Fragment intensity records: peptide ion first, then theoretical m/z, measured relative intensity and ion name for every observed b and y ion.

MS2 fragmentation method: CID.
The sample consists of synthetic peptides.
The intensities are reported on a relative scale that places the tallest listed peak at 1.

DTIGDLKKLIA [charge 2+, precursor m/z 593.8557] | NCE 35
1. m/z: 203.139; Int: 0.06 "y2"
2. m/z: 217.082; Int: 0.06 "b2"
3. m/z: 316.223; Int: 0.02 "y3"
4. m/z: 330.166; Int: 0.03 "b3"
5. m/z: 387.187; Int: 0.09 "b4"
6. m/z: 400.766; Int: 0.03 "y7²⁺"
7. m/z: 429.276; Int: 0.16 "y8²⁺"
8. m/z: 444.318; Int: 0.08 "y4"
9. m/z: 485.818; Int: 0.42 "y9²⁺"
10. m/z: 492.790; Int: 0.14 "b9²⁺"
11. m/z: 502.214; Int: 0.05 "b5"
12. m/z: 536.342; Int: 0.66 "y10²⁺"
13. m/z: 549.332; Int: 1.00 "b10²⁺"
14. m/z: 572.413; Int: 0.22 "y5"
15. m/z: 615.298; Int: 0.04 "b6"
16. m/z: 685.497; Int: 0.19 "y6"
17. m/z: 800.524; Int: 0.10 "y7"
18. m/z: 857.545; Int: 0.35 "y8"
19. m/z: 871.488; Int: 0.03 "b8"
20. m/z: 970.630; Int: 0.04 "y9"
21. m/z: 984.572; Int: 0.22 "b9"
22. m/z: 1097.656; Int: 0.03 "b10"

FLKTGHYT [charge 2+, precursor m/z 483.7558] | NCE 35
1. m/z: 239.108; Int: 0.02 "y4²⁺"
2. m/z: 261.160; Int: 0.37 "b2"
3. m/z: 283.129; Int: 0.29 "y2"
4. m/z: 342.695; Int: 0.11 "b6²⁺"
5. m/z: 353.680; Int: 0.36 "y6²⁺"
6. m/z: 389.255; Int: 0.05 "b3"
7. m/z: 410.222; Int: 0.79 "y7²⁺"
8. m/z: 420.188; Int: 0.10 "y3"
9. m/z: 424.227; Int: 1.00 "b7²⁺"
10. m/z: 477.209; Int: 0.20 "y4"
11. m/z: 490.302; Int: 0.03 "b4"
12. m/z: 547.324; Int: 0.03 "b5"
13. m/z: 578.257; Int: 0.42 "y5"
14. m/z: 684.383; Int: 0.59 "b6"
15. m/z: 706.352; Int: 0.98 "y6"
16. m/z: 819.436; Int: 0.06 "y7"
17. m/z: 847.446; Int: 0.02 "b7"

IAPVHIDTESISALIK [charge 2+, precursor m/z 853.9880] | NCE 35
1. m/z: 518.309; Int: 0.04 "b5"
2. m/z: 531.350; Int: 0.03 "y5"
3. m/z: 631.393; Int: 0.07 "b6"
4. m/z: 632.333; Int: 0.04 "b12²⁺"
5. m/z: 663.867; Int: 0.14 "y12²⁺"
6. m/z: 667.851; Int: 0.02 "b13²⁺"
7. m/z: 713.401; Int: 0.01 "y13²⁺"
8. m/z: 724.393; Int: 0.02 "b14²⁺"
9. m/z: 731.466; Int: 0.03 "y7"
10. m/z: 746.420; Int: 0.02 "b7"
11. m/z: 761.927; Int: 1.00 "y14²⁺"
12. m/z: 797.446; Int: 0.09 "y15²⁺"
13. m/z: 961.556; Int: 0.05 "y9"
14. m/z: 976.510; Int: 0.02 "b9"
15. m/z: 1076.583; Int: 0.19 "y10"
16. m/z: 1176.626; Int: 0.01 "b11"
17. m/z: 1189.667; Int: 0.12 "y11"
18. m/z: 1263.658; Int: 0.02 "b12"
19. m/z: 1326.726; Int: 0.08 "y12"
20. m/z: 1425.795; Int: 0.01 "y13"
21. m/z: 1447.779; Int: 0.02 "b14"
22. m/z: 1522.848; Int: 0.01 "y14"
23. m/z: 1560.863; Int: 0.02 "b15"

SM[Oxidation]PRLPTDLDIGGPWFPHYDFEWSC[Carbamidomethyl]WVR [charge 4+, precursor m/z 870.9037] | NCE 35
1. m/z: 457.724; Int: 0.02 "b8²⁺"
2. m/z: 460.267; Int: 0.01 "y3"
3. m/z: 488.229; Int: 0.01 "b4"
4. m/z: 514.266; Int: 0.04 "b9²⁺"
5. m/z: 571.779; Int: 0.19 "b10²⁺"
6. m/z: 601.313; Int: 0.04 "b5"
7. m/z: 610.268; Int: 0.02 "y13³⁺"
8. m/z: 620.297; Int: 0.03 "y4"
9. m/z: 628.321; Int: 0.22 "b11²⁺"
10. m/z: 642.777; Int: 0.02 "y9²⁺"
11. m/z: 656.832; Int: 0.12 "b12²⁺"
12. m/z: 672.295; Int: 0.02 "y14³⁺"
13. m/z: 685.343; Int: 0.12 "b13²⁺"
14. m/z: 704.646; Int: 0.22 "y15³⁺"
15. m/z: 707.329; Int: 0.05 "y5"
16. m/z: 723.653; Int: 0.06 "y16³⁺"
17. m/z: 724.309; Int: 0.05 "y10²⁺"
18. m/z: 733.869; Int: 0.01 "b14²⁺"
19. m/z: 742.660; Int: 0.03 "y17³⁺"
20. m/z: 771.365; Int: 0.02 "b20³⁺"
21. m/z: 780.355; Int: 0.13 "y18³⁺"
22. m/z: 792.838; Int: 0.03 "y11²⁺"
23. m/z: 799.413; Int: 0.03 "b7"
24. m/z: 818.697; Int: 0.04 "y19³⁺"
25. m/z: 820.388; Int: 0.05 "b21³⁺"
26. m/z: 826.909; Int: 0.03 "b15²⁺"
27. m/z: 841.364; Int: 0.11 "y12²⁺"
28. m/z: 856.392; Int: 0.07 "y20³⁺"
29. m/z: 863.402; Int: 0.02 "b22³⁺"
30. m/z: 893.409; Int: 0.04 "y6"
31. m/z: 894.734; Int: 0.05 "y21³⁺"
32. m/z: 900.443; Int: 0.03 "b16²⁺"
33. m/z: 914.440; Int: 0.06 "b8"
34. m/z: 925.428; Int: 0.01 "b23³⁺"
35. m/z: 928.416; Int: 0.02 "y22³⁺"
36. m/z: 948.969; Int: 0.02 "b17²⁺"
37. m/z: 954.439; Int: 0.02 "b24³⁺"
38. m/z: 960.767; Int: 0.04 "y23³⁺"
39. m/z: 998.462; Int: 0.02 "y24³⁺"
40. m/z: 1007.938; Int: 0.04 "y14²⁺"
41. m/z: 1017.499; Int: 0.03 "b18²⁺"
42. m/z: 1022.451; Int: 0.03 "y7"
43. m/z: 1027.524; Int: 0.04 "b9"
44. m/z: 1050.496; Int: 0.02 "y25³⁺"
45. m/z: 1056.465; Int: 0.32 "y15²⁺"
46. m/z: 1069.809; Int: 0.03 "b26³⁺"
47. m/z: 1082.847; Int: 0.25 "y26³⁺"
48. m/z: 1084.975; Int: 0.38 "y16²⁺"
49. m/z: 1099.030; Int: 0.02 "b19²⁺"
50. m/z: 1102.832; Int: 0.02 "b27³⁺"
51. m/z: 1113.486; Int: 1.00 "y17²⁺"
52. m/z: 1131.859; Int: 0.01 "y27³⁺"
53. m/z: 1142.551; Int: 0.13 "b10"
54. m/z: 1156.544; Int: 0.02 "b20²⁺"
55. m/z: 1169.520; Int: 0.05 "y8"
56. m/z: 1227.542; Int: 0.11 "y19²⁺"
57. m/z: 1230.078; Int: 0.02 "b21²⁺"
58. m/z: 1255.635; Int: 0.02 "b11"
59. m/z: 1284.547; Int: 0.02 "y9"
60. m/z: 1294.599; Int: 0.02 "b22²⁺"
61. m/z: 1312.657; Int: 0.03 "b12"
62. m/z: 1369.678; Int: 0.04 "b13"

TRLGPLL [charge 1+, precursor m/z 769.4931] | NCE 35
1. m/z: 245.186; Int: 0.05 "y2"
2. m/z: 258.156; Int: 0.29 "b2"
3. m/z: 342.239; Int: 0.58 "y3"
4. m/z: 371.240; Int: 0.21 "b3"
5. m/z: 399.260; Int: 0.37 "y4"
6. m/z: 428.262; Int: 0.19 "b4"
7. m/z: 512.344; Int: 0.38 "y5"
8. m/z: 525.314; Int: 0.13 "b5"
9. m/z: 638.398; Int: 1.00 "b6"
10. m/z: 668.445; Int: 0.25 "y6"

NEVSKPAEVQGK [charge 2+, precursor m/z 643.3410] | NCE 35
1. m/z: 204.134; Int: 0.03 "y2"
2. m/z: 244.093; Int: 0.17 "b2"
3. m/z: 332.193; Int: 0.04 "y3"
4. m/z: 343.161; Int: 0.25 "b3"
5. m/z: 428.748; Int: 0.03 "y8²⁺"
6. m/z: 430.193; Int: 0.09 "b4"
7. m/z: 431.261; Int: 0.13 "y4"
8. m/z: 472.264; Int: 0.02 "y9²⁺"
9. m/z: 521.798; Int: 0.30 "y10²⁺"
10. m/z: 558.288; Int: 0.02 "b5"
11. m/z: 560.304; Int: 0.02 "y5"
12. m/z: 586.320; Int: 0.05 "y11²⁺"
13. m/z: 631.341; Int: 0.02 "y6"
14. m/z: 728.394; Int: 1.00 "y7"
15. m/z: 855.421; Int: 0.07 "b8"
16. m/z: 856.489; Int: 0.16 "y8"
17. m/z: 943.521; Int: 0.49 "y9"
18. m/z: 954.489; Int: 0.05 "b9"
19. m/z: 1042.589; Int: 0.14 "y10"
20. m/z: 1082.548; Int: 0.06 "b10"
21. m/z: 1139.569; Int: 0.02 "b11"

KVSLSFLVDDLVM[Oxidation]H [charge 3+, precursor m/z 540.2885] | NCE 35
1. m/z: 303.112; Int: 0.13 "y2"
2. m/z: 373.163; Int: 0.20 "y6²⁺"
3. m/z: 388.239; Int: 0.33 "b7²⁺"
4. m/z: 402.181; Int: 0.53 "y3"
5. m/z: 422.697; Int: 0.53 "y7²⁺"
6. m/z: 428.287; Int: 0.07 "b4"
7. m/z: 437.773; Int: 0.47 "b8²⁺"
8. m/z: 479.239; Int: 0.13 "y8²⁺"
9. m/z: 495.287; Int: 0.33 "b9²⁺"
10. m/z: 515.265; Int: 1.00 "y4"
11. m/z: 552.773; Int: 0.20 "y9²⁺"
12. m/z: 609.342; Int: 0.20 "b11²⁺"
13. m/z: 630.292; Int: 0.33 "y5"
14. m/z: 658.877; Int: 0.13 "b12²⁺"
15. m/z: 662.387; Int: 0.40 "b6"
16. m/z: 745.319; Int: 0.93 "y6"
17. m/z: 745.882; Int: 0.47 "y13²⁺"
18. m/z: 775.471; Int: 0.80 "b7"
19. m/z: 844.387; Int: 0.33 "y7"
20. m/z: 874.540; Int: 0.13 "b8"

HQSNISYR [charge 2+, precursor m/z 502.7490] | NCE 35
1. m/z: 175.119; Int: 0.08 "y1"
2. m/z: 266.125; Int: 0.27 "b2"
3. m/z: 338.182; Int: 0.05 "y2"
4. m/z: 353.157; Int: 0.03 "b3"
5. m/z: 370.190; Int: 0.02 "y6²⁺"
6. m/z: 425.214; Int: 0.44 "y3"
7. m/z: 434.220; Int: 0.11 "y7²⁺"
8. m/z: 467.200; Int: 0.11 "b4"
9. m/z: 538.298; Int: 0.03 "y4"
10. m/z: 580.284; Int: 0.06 "b5"
11. m/z: 652.341; Int: 0.13 "y5"
12. m/z: 667.316; Int: 0.05 "b6"
13. m/z: 739.373; Int: 1.00 "y6"
14. m/z: 830.379; Int: 0.05 "b7"
15. m/z: 867.432; Int: 0.55 "y7"

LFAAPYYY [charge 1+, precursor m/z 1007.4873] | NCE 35
1. m/z: 332.197; Int: 0.01 "b3"
2. m/z: 345.145; Int: 0.10 "y2"
3. m/z: 403.234; Int: 0.03 "b4"
4. m/z: 500.287; Int: 0.01 "b5"
5. m/z: 508.208; Int: 0.01 "y3"
6. m/z: 605.261; Int: 1.00 "y4"
7. m/z: 663.350; Int: 0.13 "b6"
8. m/z: 676.298; Int: 0.18 "y5"
9. m/z: 747.335; Int: 0.05 "y6"
10. m/z: 826.413; Int: 0.68 "b7"

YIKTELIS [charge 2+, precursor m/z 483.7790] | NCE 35
1. m/z: 219.134; Int: 0.05 "y2"
2. m/z: 277.155; Int: 0.16 "b2"
3. m/z: 374.716; Int: 0.08 "b6²⁺"
4. m/z: 402.247; Int: 0.01 "y7²⁺"
5. m/z: 405.250; Int: 0.03 "b3"
6. m/z: 431.258; Int: 1.00 "b7²⁺"
7. m/z: 461.261; Int: 0.05 "y4"
8. m/z: 562.308; Int: 0.02 "y5"
9. m/z: 635.340; Int: 0.03 "b5"
10. m/z: 690.403; Int: 0.44 "y6"
11. m/z: 748.424; Int: 0.61 "b6"
12. m/z: 861.508; Int: 0.30 "b7"

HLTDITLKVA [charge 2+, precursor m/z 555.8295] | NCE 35
1. m/z: 189.123; Int: 0.03 "y2"
2. m/z: 251.150; Int: 0.13 "b2"
3. m/z: 290.658; Int: 0.01 "b5²⁺"
4. m/z: 317.218; Int: 0.04 "y3"
5. m/z: 352.198; Int: 0.01 "b3"
6. m/z: 430.302; Int: 0.02 "y4"
7. m/z: 461.771; Int: 0.03 "b8²⁺"
8. m/z: 467.225; Int: 0.12 "b4"
9. m/z: 511.306; Int: 1.00 "b9²⁺"
10. m/z: 531.350; Int: 0.03 "y5"
11. m/z: 580.309; Int: 0.04 "b5"
12. m/z: 644.434; Int: 0.04 "y6"
13. m/z: 681.357; Int: 0.05 "b6"
14. m/z: 759.461; Int: 0.02 "y7"
15. m/z: 794.441; Int: 0.31 "b7"
16. m/z: 860.509; Int: 0.15 "y8"
17. m/z: 922.536; Int: 0.19 "b8"
18. m/z: 973.593; Int: 0.03 "y9"

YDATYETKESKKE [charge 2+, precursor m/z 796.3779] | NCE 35
1. m/z: 276.155; Int: 0.05 "y2"
2. m/z: 279.098; Int: 0.09 "b2"
3. m/z: 350.135; Int: 0.03 "b3"
4. m/z: 404.250; Int: 0.07 "y3"
5. m/z: 451.182; Int: 0.03 "b4"
6. m/z: 491.282; Int: 0.13 "y4"
7. m/z: 614.246; Int: 0.02 "b5"
8. m/z: 620.325; Int: 0.05 "y5"
9. m/z: 621.814; Int: 0.05 "y10²⁺"
10. m/z: 657.333; Int: 0.94 "y11²⁺"
11. m/z: 658.804; Int: 0.09 "b11²⁺"
12. m/z: 714.846; Int: 0.13 "y12²⁺"
13. m/z: 722.851; Int: 1.00 "b12²⁺"
14. m/z: 743.288; Int: 0.05 "b6"
15. m/z: 748.420; Int: 0.14 "y6"
16. m/z: 849.468; Int: 0.19 "y7"
17. m/z: 972.431; Int: 0.01 "b8"
18. m/z: 978.510; Int: 0.12 "y8"
19. m/z: 1101.474; Int: 0.13 "b9"
20. m/z: 1141.573; Int: 0.11 "y9"
21. m/z: 1188.505; Int: 0.10 "b10"
22. m/z: 1242.621; Int: 0.02 "y10"
23. m/z: 1313.658; Int: 0.01 "y11"
24. m/z: 1316.600; Int: 0.28 "b11"
25. m/z: 1428.685; Int: 0.02 "y12"